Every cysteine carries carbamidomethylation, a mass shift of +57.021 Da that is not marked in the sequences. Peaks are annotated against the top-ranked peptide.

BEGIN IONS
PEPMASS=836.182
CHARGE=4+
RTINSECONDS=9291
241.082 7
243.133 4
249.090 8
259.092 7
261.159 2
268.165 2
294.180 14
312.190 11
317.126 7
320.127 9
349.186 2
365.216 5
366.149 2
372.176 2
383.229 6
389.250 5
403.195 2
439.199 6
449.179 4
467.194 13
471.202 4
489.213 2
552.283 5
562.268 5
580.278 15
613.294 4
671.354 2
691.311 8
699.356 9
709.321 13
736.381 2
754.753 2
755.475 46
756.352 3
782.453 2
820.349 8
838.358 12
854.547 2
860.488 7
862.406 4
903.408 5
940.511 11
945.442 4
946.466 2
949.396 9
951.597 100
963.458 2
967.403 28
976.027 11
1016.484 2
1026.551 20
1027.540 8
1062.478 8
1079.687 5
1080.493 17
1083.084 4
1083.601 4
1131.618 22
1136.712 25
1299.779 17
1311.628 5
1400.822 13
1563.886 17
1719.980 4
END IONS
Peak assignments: y3+ (389.250); y7+ (755.475); y8+ (854.547); y9+ (951.597); y10+ (1079.687); y11+ (1136.712); y12+ (1299.779); y13+ (1400.822); y14+ (1563.886); y14++ (782.453); y16+ (1719.980); y16++ (860.488); y17++ (940.511); y18++ (976.027); y19++ (1026.551); y20++ (1083.084); y21++ (1131.618); y21+++ (754.753); b2+ (249.090); b3+ (320.127); b4+ (467.194); b5+ (580.278); b6+ (709.321); b7+ (838.358); b8+ (967.403); b9+ (1080.493); b4-CH4SO+ (403.195); b4-H2O+ (449.179); b5-H2O+ (562.268); b6-H2O+ (691.311); b7-H2O+ (820.349); b8-CH4SO+ (903.408); b8-H2O+ (949.396); b9-H2O+ (1062.478); a4+ (439.199); a5+ (552.283); int EE-H2O (241.082); int LE (243.133); int EE (259.092); int FL (261.159); int PGL (268.165); int PVP (294.180); int PIT (312.190); int CGV (317.126); int YGK (349.186); int M(ox)AF (366.149); int LEE (372.176); int PITA (383.229)
Peptide call: TM(ox)AFLEEELPITACGVYTYGKPVPGLVTLR
Est. probability: 0.99
Mods: oxidation on M2
Calculated monoisotopic mass: 3340.7087 Da
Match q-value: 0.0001
Residues whose order the peaks leave open: T1-M2, G15-V16, P24-V27, T28-R30

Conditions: Cleaved with trypsin. The instrument used was Q Exactive Plus.